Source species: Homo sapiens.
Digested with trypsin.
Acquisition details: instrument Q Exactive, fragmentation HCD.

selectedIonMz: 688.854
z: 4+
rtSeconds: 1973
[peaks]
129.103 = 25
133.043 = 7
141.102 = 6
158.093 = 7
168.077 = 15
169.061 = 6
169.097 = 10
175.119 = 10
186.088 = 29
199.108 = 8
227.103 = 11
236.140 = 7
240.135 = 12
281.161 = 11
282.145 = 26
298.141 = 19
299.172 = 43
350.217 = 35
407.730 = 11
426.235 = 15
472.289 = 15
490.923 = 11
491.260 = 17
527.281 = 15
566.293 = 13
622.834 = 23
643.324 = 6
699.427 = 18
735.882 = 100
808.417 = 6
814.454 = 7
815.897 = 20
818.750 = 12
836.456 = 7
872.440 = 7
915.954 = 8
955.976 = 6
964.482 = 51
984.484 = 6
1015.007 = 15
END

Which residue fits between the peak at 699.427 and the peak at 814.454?
Gap: 115.027 | Match: aspartate (D) | Residue mass: 115.027

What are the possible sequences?
QGLPAEKTPSLC[Carbamidomethyl]PELTTDDARPLSR [confident, 99%]

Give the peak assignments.
immonium C(cam) = 133.043; int. PA-CO = 141.102; a2 = 158.093; b2-H2O = 168.077; b2-NH3 = 169.061; int. PA = 169.097; y1 = 175.119; b2 = 186.088; int. TP = 199.108; int. PE = 227.103; b3-H2O = 281.161; b3-NH3 = 282.145; int. PAE = 298.141; b3 = 299.172; y6 2+ = 350.217; y7 2+ = 407.730; int. PAEK = 426.235; y4 = 472.289; y13 3+ = 490.923; y13 3+ isotope = 491.260; int. PAEKT = 527.281; y10 2+ = 566.293; y11 2+ = 622.834; y17 3+ = 643.324; y6 = 699.427; y13 2+ = 735.882; b8-NH3 = 808.417; y7 = 814.454; y14 2+ = 815.897; y22 3+ = 818.750; y15 2+ = 872.440; y16 2+ = 915.954; y17-NH3 2+ = 955.976; y17 2+ = 964.482; y18 2+ = 1015.007

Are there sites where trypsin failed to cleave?
1, C-terminal to K7.

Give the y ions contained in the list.
y1, y4, y6, y7, y10, y11, y13, y14, y15, y16, y17, y18 and y22.

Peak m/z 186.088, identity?
It is b2 at m/z 186.088: the first 2 residues (QG), charge 1+.

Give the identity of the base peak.
The peak at m/z 735.882 is the ion y13 2+, which here means the last 13 residues (PELTTDDARPLSR), charge 2+.